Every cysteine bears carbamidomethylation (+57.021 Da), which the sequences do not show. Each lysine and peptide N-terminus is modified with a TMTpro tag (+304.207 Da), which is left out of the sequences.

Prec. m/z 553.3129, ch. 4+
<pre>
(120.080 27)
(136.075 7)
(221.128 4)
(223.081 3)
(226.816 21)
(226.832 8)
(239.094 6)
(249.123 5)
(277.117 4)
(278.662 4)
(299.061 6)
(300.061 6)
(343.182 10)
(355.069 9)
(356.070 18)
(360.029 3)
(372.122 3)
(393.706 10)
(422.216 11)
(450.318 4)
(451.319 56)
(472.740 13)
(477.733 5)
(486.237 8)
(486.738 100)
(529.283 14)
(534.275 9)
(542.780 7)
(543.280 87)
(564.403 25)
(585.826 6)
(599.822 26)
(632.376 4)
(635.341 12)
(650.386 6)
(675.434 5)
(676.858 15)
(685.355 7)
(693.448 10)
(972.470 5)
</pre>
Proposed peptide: NHETGELLATFELK 99%
Modified residues: only the fixed ones
Formula: C87[13C]14H162N20[15N]4O30
Monoisotopic mass: 2209.2240 Da
Mass error: -0.7 ppm
Matched intensity: 74%
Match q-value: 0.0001
Precursor neutral mass: 2209.222 Da
Order not shown by the fragments: N1-H2, T10-F11
Peaks accounted for:
<pre>
(120.080 27) immonium F
(136.075 7) ?
(221.128 4) internal TF-CO
(223.081 3) ?
(226.816 21) ?
(226.832 8) ?
(239.094 6) ?
(249.123 5) internal TF
(277.117 4) internal FE
(278.662 4) b2(2+)
(299.061 6) ?
(300.061 6) ?
(343.182 10) b3(2+)
(355.069 9) ?
(356.070 18) ?
(360.029 3) ?
(372.122 3) ?
(393.706 10) b4(2+)
(422.216 11) b5(2+)
(450.318 4) ?
(451.319 56) y1
(472.740 13) ?
(477.733 5) b6-H2O(2+)
(486.237 8) ?
(486.738 100) b6(2+)
(529.283 14) ?
(534.275 9) b7-H2O(2+)
(542.780 7) ?
(543.280 87) b7(2+)
(564.403 25) y2
(585.826 6) ?
(599.822 26) b8(2+)
(632.376 4) ?
(635.341 12) b9(2+)
(650.386 6) ?
(675.434 5) y3-H2O
(676.858 15) b10-H2O(2+)
(685.355 7) b3
(693.448 10) y3
(972.470 5) b6
</pre>

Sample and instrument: Protease for the digest: trypsin. Instrument: Orbitrap Fusion Lumos.